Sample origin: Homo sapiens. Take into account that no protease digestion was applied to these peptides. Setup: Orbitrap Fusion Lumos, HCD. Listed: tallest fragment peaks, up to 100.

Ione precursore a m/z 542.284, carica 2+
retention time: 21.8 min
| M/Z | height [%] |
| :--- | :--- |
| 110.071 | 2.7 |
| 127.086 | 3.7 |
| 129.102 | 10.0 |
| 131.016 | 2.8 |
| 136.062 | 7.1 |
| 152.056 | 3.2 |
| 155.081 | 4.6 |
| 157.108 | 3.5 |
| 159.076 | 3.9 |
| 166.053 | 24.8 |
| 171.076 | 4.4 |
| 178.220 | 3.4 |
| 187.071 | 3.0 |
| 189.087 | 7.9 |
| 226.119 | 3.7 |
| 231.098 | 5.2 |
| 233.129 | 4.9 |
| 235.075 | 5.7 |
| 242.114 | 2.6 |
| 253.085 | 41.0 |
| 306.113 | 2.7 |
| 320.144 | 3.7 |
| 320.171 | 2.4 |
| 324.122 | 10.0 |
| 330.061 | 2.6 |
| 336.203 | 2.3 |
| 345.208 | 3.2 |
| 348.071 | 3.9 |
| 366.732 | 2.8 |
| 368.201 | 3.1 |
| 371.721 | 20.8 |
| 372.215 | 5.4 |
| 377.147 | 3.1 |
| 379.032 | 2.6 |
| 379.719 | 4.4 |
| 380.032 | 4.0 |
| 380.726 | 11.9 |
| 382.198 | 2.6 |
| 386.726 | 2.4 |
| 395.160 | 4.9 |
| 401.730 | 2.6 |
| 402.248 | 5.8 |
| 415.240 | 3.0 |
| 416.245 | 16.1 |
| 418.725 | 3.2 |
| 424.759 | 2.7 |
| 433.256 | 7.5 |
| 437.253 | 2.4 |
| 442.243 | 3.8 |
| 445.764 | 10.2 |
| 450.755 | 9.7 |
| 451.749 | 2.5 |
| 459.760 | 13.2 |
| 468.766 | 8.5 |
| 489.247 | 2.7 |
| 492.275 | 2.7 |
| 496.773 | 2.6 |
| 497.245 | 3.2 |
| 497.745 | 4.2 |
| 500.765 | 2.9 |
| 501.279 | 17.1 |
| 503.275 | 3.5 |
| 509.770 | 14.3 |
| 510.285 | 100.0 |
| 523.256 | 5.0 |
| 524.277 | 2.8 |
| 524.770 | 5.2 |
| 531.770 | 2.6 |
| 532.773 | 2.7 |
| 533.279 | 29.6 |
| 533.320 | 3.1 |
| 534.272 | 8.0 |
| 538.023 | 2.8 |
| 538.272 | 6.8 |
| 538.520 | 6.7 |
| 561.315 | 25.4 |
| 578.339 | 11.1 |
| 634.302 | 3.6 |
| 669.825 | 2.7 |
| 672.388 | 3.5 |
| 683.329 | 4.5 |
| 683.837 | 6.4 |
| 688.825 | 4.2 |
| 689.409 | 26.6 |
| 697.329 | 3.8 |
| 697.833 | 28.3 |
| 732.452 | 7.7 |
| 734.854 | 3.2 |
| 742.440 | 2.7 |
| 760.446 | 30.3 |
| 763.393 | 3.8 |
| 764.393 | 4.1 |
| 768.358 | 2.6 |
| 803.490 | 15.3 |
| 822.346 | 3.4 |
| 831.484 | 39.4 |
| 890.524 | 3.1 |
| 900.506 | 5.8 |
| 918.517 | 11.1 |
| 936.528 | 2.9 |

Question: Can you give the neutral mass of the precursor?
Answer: 1082.553 Da, the result of (m/z minus 1.00728) times 2.

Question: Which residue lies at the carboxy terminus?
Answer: Methionine [M].

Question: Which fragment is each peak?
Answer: 159.076 int. AS | 166.053 y1 | 189.087 y2-CH4SO | 235.075 y2-H2O | 253.085 y2 | 306.113 y3-H2O | 320.171 b2 | 324.122 y3 | 336.203 b5-H2O++ | 345.208 b5++ | 371.721 b6-H2O++ | 372.215 b6-NH3++ | 377.147 y4-H2O | 380.726 b6++ | 395.160 y4 | 416.245 b7++ | 433.256 b3 | 450.755 b8-H2O++ | 459.760 b8++ | 510.285 precursor-CH4SO++ | 523.256 y5 | 533.279 precursor-H2O++ | 533.320 a4 | 561.315 b4 | 672.388 b5-NH3 | 689.409 b5 | 732.452 a6 | 742.440 b6-H2O | 760.446 b6 | 764.393 y7 | 803.490 a7 | 831.484 b7 | 890.524 a8 | 900.506 b8-H2O | 918.517 b8

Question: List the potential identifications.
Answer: RYLQKAASM[Oxidation] - 99%

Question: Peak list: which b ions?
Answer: b2, b3, b4, b5, b6, b7 and b8.